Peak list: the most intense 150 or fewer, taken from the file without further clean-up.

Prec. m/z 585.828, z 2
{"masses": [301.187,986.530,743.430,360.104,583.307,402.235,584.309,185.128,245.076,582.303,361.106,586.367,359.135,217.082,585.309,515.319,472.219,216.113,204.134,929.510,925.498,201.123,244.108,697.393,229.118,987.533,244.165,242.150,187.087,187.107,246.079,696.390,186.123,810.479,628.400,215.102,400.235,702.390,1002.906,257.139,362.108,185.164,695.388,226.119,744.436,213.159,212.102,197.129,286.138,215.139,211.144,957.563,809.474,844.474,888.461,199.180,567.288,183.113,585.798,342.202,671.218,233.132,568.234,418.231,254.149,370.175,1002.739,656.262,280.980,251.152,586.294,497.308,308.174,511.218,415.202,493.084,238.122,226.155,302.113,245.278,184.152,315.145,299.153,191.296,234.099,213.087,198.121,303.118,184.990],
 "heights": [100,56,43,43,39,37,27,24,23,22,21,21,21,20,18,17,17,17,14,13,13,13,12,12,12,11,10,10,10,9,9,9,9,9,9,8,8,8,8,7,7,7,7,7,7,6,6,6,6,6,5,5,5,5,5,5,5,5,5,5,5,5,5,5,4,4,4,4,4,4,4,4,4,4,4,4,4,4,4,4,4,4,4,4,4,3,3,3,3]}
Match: ALGWDIITPGK
Match confidence: very high, 99%
PTMs: none
Calculated monoisotopic mass: 1169.6445 Da
Intensity explained: 40%
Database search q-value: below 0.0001
Protein: D-alanyl-D-alanine carboxypeptidease, putative (CT0324, Q8KFK2)
Protein positions: 304-314
Residues whose order the peaks leave open: A1-L2, G10-K11
Marked peaks:
mz,ion
185.13,b2
186.12,y2-H2O
187.11,y2-NH3
204.13,y2
242.15,b3
301.19,y3
342.20,DII internal
359.14,GWD internal
402.24,y4
472.22,LGWD internal
497.31,y5-H2O
515.32,y5
628.40,y6
743.43,y7
744.44,y7 isotope
929.51,y8
986.53,y9
987.53,y9 isotope

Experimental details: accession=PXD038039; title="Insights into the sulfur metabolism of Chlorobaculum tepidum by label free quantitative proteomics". The sample was taken from Chlorobaculum tepidum TLS. Conditions of this sample: material: whole cell lysate; time: 20 hours post incubation. Proteolytic enzyme: trypsin. The fragments were produced by HCD.